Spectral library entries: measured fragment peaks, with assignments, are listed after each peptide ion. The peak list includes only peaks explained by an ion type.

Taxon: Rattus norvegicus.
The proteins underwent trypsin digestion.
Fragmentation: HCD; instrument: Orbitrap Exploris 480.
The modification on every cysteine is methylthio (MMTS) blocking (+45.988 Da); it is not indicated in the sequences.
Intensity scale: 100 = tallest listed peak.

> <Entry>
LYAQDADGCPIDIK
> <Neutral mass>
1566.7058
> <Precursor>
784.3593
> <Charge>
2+
    m/z (Th)  Rel. Int. %   assignment
     129.102           28       y1-H2O
     130.086           13       y1-NH3
     136.076          100   immonium Y
     147.113           42           y1
     249.160           88           a2
     260.197           23           y2
     277.155           69           b2
     315.130           18 internal AQD
     326.171           18 internal PID
     348.193           17           b3
     375.223           16           y3
     601.769           12  y11-H2O(2+)
     791.378           43           y7
     906.400           38           y8
     977.445           39           y9
    1092.469           68          y10
    1203.509           24      y11-NH3
    1220.532           22          y11
    1291.565           54          y12
//
Match confidence: confident, 99%

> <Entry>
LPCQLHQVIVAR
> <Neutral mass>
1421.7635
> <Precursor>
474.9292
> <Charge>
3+
    m/z (Th)  Rel. Int. %   assignment
     110.071           19   immonium H
     175.119           25           y1
     183.150           14           a2
     211.144            9           b2
     219.061           15 internal PC-CO
     246.156           11           y2
     247.057           11  internal PC
     278.063           14  internal CQ
     345.226           31           y3
     375.115           30 internal PCQ
     411.751           23       y7(2+)
     433.707            6       b7(2+)
     437.233           77      y11(3+)
     458.309           38           y4
     468.295           13       y8(2+)
     488.201           11           b4
     523.813           25   y9-NH3(2+)
     532.325           14       y9(2+)
     557.377           49           y5
     598.303           11  y10-NH3(2+)
     606.821           91      y10(2+)
     625.259           16 internal PCQLH
     646.833           10  y11-NH3(2+)
     655.347          100      y11(2+)
     668.407            5       y6-NH3
     685.433           51           y6
     753.320            8 internal PCQLHQ
     822.493           46           y7
     935.579           20           y8
//
Match confidence: confident, 99%

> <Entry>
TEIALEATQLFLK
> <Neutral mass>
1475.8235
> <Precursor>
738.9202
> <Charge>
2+
    m/z (Th)  Rel. Int. %   assignment
     120.081           48   immonium F
     129.102           22       y1-H2O
     130.086            9       y1-NH3
     147.113           27           y1
     157.133           16 internal IA-CO
     185.129           21  internal IA
     203.103           34           a2
     213.087            7       b2-H2O
     231.098          100           b2
     260.198           12           y2
     314.170            7 internal EIA
     344.182           32           b3
     397.209           12       b4-H2O
     407.267           10           y3
     415.219           28           b4
     520.353            9           y4
     749.453           14           y6
     820.494           35           y7
     949.537           53           y8
    1062.624           49           y9
    1133.658           52          y10
    1246.740           17          y11
//
Match confidence: confident, 99%